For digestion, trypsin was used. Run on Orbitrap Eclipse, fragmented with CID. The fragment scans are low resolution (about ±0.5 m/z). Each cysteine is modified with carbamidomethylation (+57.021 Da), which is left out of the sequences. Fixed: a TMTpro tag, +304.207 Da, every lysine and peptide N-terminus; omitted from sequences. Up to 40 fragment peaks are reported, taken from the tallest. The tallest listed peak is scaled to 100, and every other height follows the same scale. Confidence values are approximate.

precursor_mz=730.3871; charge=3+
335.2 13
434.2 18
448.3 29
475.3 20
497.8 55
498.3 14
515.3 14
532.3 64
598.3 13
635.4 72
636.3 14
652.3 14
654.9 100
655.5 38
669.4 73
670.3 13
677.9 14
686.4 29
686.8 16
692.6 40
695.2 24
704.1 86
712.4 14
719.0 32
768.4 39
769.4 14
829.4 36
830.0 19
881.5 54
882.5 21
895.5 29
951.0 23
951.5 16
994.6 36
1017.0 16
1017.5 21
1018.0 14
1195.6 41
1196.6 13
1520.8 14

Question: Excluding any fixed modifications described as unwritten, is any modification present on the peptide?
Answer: No modification to report.

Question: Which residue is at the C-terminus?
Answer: Asparagine, written N.

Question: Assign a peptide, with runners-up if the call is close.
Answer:
  AVCPYVSNILVHGADRN (confidence 0.99)

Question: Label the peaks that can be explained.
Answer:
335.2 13 y6++
434.2 18 n/a
448.3 29 b5++
475.3 20 y4
497.8 55 y9++
498.3 14 n/a
515.3 14 y5-NH3
532.3 64 y5
598.3 13 y11++ or b8++
635.4 72 b3
636.3 14 b3 iso1
652.3 14 y6-NH3
654.9 100 b9++
655.5 38 n/a
669.4 73 y6
670.3 13 y6 iso1
677.9 14 n/a
686.4 29 b16+++
686.8 16 n/a
692.6 40 n/a
695.2 24 n/a
704.1 86 n/a
712.4 14 n/a
719.0 32 n/a
768.4 39 y7
769.4 14 y7 iso1
829.4 36 b12++
830.0 19 n/a
881.5 54 y8
882.5 21 y8 iso1
895.5 29 b5
951.0 23 b15++
951.5 16 n/a
994.6 36 y9 or b6
1017.0 16 n/a
1017.5 21 n/a
1018.0 14 n/a
1195.6 41 y11 or b8
1196.6 13 n/a
1520.8 14 b11

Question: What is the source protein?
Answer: Long-chain-fatty-acid--CoA ligase (KY5_2677c, A0A291Q882), residues 510 to 526.